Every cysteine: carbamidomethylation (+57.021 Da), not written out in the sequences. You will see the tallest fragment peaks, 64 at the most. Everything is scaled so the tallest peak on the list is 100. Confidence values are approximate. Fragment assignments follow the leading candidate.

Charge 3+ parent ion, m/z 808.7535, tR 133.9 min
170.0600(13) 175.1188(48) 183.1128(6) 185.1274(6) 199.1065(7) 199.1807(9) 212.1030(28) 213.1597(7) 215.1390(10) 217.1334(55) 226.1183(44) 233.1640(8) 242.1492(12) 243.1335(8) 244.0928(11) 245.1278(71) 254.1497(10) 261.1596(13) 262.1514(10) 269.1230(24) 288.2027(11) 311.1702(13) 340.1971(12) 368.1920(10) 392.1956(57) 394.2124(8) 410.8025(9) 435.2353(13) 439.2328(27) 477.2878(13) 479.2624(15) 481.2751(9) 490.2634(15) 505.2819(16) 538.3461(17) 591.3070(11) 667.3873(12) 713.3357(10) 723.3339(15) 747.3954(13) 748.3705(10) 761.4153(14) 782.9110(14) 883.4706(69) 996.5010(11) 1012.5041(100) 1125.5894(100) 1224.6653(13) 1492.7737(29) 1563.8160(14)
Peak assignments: y1 175.1188; y2 288.2027; y4 538.3461; y5 667.3873; y7 883.4706; y8 1012.5041; y9 1125.5894; y10 1224.6653; y13 1492.7737; y14 1563.8160; b3 244.0928; b7 748.3705; int. LA 185.1274; int. PN 212.1030; int. VI 213.1597; int. IE-CO 215.1390; int. PF-CO 217.1334; int. AGP 226.1183; int. FL-CO 233.1640; int. LAG 242.1492; int. IE 243.1335; int. PF 245.1278; int. FL 261.1596; int. GPN 269.1230; int. PNV 311.1702; int. GPNV 368.1920; int. PFF 392.1956; int. PFFL 505.2819
Assignment: GADPFFLLAGPNVIESEEHILR
Assignment confidence: near certain
Next best: nothing close
Modifications: none; Chemical formula: C111H170N28O33; Calculated mass: 2423.2485 Da; Precursor error: -4.1 ppm; Share of listed intensity explained: 76%; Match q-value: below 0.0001; Precursor neutral mass: 2423.239 Da; Order not shown by the fragments: G1-D3, P4-L7, G10-N12, S16-E17, H19-I20

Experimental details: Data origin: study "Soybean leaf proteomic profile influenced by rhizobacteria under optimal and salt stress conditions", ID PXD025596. Sample: Glycine max. Recorded for this sample: material: leaf; setting: growth chamber, vermiculite; time: 28 days after planting. Protease for the digest: trypsin. Mass spectrometer: Q Exactive HF.